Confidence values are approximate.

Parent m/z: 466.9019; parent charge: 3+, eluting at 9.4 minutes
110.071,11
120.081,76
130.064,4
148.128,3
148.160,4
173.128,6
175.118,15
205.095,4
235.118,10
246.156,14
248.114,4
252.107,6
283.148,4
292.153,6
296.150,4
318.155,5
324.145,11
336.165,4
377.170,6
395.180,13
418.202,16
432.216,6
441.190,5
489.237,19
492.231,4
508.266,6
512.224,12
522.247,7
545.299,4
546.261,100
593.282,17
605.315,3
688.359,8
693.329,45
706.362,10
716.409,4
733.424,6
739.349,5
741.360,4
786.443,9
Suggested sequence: TPHWALFGANER, 99%
Calculated mass: 1397.6840 Da
Explained intensity: 78%
Bond coverage: 8 of 11
Precursor neutral mass: 1397.684 Da
Order taken from the database: T1-H3, N10-E11
Assignments: 110.071 [imm. H], 120.081 [imm. F], 175.118 [y_1+], 205.095 [internal FG], 235.118 [internal PH], 296.150 [internal HW-CO], 318.155 [b_3-H2O+], 324.145 [internal HW], 336.165 [b_3+], 395.180 [internal HWA], 418.202 [y_3+], 489.237 [y_4+], 492.231 [internal PHWA], 508.266 [internal HWAL], 522.247 [b_4+], 546.261 [y_5+], 593.282 [b_5+], 605.315 [internal PHWAL], 688.359 [b_6-H2O+], 693.329 [y_6+], 706.362 [b_6+]

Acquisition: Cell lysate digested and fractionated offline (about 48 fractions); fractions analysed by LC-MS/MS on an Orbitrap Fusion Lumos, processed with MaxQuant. Peptides were generated by digestion with trypsin. MS/MS acquired on Orbitrap Fusion Lumos.